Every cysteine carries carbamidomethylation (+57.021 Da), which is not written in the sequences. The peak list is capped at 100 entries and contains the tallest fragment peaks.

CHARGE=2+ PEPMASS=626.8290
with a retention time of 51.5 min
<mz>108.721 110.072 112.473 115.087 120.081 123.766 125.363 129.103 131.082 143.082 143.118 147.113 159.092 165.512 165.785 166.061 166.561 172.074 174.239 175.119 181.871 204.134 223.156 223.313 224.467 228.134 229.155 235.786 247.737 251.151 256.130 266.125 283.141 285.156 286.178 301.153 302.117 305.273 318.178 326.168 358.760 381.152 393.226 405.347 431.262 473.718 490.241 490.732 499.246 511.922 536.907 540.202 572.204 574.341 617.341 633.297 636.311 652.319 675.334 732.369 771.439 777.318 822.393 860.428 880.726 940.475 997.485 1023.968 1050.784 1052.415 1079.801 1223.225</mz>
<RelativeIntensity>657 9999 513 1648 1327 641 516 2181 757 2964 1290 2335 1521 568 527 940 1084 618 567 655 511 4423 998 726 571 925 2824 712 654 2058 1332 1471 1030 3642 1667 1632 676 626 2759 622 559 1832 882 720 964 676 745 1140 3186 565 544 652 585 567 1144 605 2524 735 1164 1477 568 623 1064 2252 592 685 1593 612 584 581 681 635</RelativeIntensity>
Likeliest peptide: (+43.01)-VLHQDWLNGK
Posterior probability: 0.99
Alternatives: n/a
Modified residues: carbamylation on the N-terminus
Matched intensity: 63%
Backbone bonds with an ion: 9 of 9
Observed mass: 1251.643 Da
Order not shown by the fragments: none
Matched peaks:
imm. H: 110.072
a1: 115.087
y1-H2O: 129.103
b1: 143.082
y1: 147.113
imm. W: 159.092
NG internal: 172.074
y2: 204.134
LH-CO internal: 223.156
LN internal: 228.134
LH internal: 251.151
HQ internal: 266.125
LNG internal: 285.156
y3-NH3: 301.153
DW internal: 302.117
y3: 318.178
HQD internal: 381.152
b3: 393.226
y4: 431.262
y8-H2O 2+: 490.241
y8-NH3 2+: 490.732
y8 2+: 499.246
y5: 617.341
b5: 636.311
y6: 732.369
b6: 822.393
y7: 860.428
y8: 997.485

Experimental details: Sampled organism(s): Homo sapiens. Peptides were fragmented with HCD.